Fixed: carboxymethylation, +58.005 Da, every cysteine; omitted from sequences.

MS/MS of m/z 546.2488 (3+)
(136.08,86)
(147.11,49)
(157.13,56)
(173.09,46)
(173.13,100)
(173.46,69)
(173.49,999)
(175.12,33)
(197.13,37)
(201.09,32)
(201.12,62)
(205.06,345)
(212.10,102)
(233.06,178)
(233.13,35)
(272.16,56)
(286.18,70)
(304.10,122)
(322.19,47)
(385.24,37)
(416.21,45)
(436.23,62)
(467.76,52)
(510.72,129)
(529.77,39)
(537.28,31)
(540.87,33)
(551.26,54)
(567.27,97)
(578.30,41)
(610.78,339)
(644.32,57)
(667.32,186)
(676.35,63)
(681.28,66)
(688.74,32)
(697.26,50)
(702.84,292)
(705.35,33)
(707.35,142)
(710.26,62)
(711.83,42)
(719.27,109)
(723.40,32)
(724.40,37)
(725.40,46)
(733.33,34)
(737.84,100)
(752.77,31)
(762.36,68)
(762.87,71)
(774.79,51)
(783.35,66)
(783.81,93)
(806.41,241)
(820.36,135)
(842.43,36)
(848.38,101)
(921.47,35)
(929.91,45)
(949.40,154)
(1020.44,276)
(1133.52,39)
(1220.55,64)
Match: ACALSIAESCRPGDK
Estimated confidence: confident, 99%
Mods: only the fixed ones
Formula: C65H109N19O26S2
Calculated monoisotopic mass: 1635.7233 Da
Bonds covered: 11 of 14
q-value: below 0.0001
Precursor neutral mass: 1635.725 Da
Order not shown by the fragments: C10-R11, P12-D14
Fragment ions: 147.11 y1, 173.09 int(AE-CO), 173.13 int(LS-CO), 201.09 int(AE), 201.12 int(LS), 205.06 a2, 233.06 b2, 272.16 int(ALS), 304.10 b3, 385.24 int(ALSI), 416.21 y4, 510.72 y9^2+, 567.27 y10^2+, 610.78 y11^2+, 667.32 y12^2+, 702.84 y13^2+, 733.33 y6, 783.35 y14^2+, 820.36 y7, 949.40 y8, 1020.44 y9, 1133.52 y10, 1220.55 y11

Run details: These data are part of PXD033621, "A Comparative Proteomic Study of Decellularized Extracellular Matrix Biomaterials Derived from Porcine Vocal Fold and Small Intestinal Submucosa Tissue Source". The sample was sourced from Sus scrofa. Vocal fold dECM made by NaCl lysis, nuclease and isopropanol washes, then cryomilling. Lysates run as a single stacking gel band, reduced with DTT, alkylated with iodoacetic acid, trypsin digested. Nano-LC C18 3 h gradient, Orbitrap Fusion, HCD top speed. Experimental condition: material: vocal fold; treatment: native (not decellularized). Proteolytic enzyme: trypsin. Spectra were acquired on Orbitrap Fusion.